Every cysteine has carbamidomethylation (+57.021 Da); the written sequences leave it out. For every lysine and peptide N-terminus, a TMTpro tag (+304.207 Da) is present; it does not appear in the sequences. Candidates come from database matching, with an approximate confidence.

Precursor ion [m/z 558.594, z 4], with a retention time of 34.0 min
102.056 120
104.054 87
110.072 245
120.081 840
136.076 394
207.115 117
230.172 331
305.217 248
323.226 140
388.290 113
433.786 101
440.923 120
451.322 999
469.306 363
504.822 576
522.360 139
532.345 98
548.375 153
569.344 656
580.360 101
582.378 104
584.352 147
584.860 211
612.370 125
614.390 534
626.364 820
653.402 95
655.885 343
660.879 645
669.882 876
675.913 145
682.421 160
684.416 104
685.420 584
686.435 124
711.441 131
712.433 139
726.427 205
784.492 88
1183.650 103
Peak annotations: 451.32 [y1 +K]; 580.36 [y2 +E]; 612.37 [y9^2]; 669.88 [y10^2 +D]; 504.82 [b4^2]; 660.88 [y10-18^2]; 102.06 [immonium E]; 305.22 [intact tag]
Possible peptides:
#1 VKGDGTISAITEK | 90%
Mods: only the fixed ones
Elemental formula: C80[13C]21H174N18[15N]6O30
Monoisotopic mass: 2230.3354 Da
Explained intensity: 32%
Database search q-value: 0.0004
Stretches of unproven order: V1-G3, G5-T11

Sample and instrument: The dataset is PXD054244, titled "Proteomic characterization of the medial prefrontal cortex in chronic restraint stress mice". The sample analysed here came from Mus musculus. The sample: material: medial prefrontal cortex. The protease here was trypsin. Data acquired on Orbitrap Fusion Lumos.